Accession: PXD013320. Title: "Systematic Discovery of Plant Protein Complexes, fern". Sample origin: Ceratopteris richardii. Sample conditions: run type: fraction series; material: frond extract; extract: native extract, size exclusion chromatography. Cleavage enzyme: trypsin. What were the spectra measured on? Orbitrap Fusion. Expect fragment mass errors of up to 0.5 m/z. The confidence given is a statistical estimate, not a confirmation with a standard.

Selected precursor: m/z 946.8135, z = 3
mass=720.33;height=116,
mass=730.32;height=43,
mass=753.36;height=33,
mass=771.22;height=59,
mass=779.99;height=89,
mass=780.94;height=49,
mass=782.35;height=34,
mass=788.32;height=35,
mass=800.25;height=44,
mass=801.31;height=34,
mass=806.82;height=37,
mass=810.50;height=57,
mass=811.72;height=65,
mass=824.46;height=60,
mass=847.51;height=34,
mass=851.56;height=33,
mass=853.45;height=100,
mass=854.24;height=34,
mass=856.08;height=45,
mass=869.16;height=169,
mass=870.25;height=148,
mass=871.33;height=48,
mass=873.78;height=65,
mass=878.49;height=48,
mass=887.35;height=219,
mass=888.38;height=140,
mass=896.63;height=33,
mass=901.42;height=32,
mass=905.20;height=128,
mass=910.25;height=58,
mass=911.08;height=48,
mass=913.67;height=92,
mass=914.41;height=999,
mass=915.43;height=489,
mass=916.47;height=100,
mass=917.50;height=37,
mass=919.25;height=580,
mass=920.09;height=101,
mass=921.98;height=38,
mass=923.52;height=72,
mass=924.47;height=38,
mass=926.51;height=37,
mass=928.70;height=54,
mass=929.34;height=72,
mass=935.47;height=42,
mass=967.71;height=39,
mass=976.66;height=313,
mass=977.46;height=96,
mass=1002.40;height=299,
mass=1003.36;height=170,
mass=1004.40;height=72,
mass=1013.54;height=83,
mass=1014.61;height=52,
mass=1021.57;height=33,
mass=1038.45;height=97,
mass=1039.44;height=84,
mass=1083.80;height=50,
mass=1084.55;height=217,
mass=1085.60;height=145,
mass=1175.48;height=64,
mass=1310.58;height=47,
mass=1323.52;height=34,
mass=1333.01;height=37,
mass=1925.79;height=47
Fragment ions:
730.32	y7
771.22	b7-NH3
788.32	b7
869.16	b16-H2O++
887.35	b8
888.38	b8 M+1
913.67	b17++
914.41	y9
915.43	y9 M+1
919.25	y18++
976.66	y19++
1002.40	b9
1003.36	b9 M+1
1013.54	y10
1014.61	y10 M+1
1084.55	y11
1085.60	y11 M+1
Suggested sequence: DSPNFNLVDPPIMNTVAVPSGGWAAIR (confidence 0.90)
Modified residues: none | Monoisotopic mass: 2837.4170 Da | Precursor error: +0.6 ppm | Bonds covered: 7 of 26 | Neutral mass: 2837.419 Da | Order taken from the database: D1-L7, P10-V16, P19-S20, G21-R27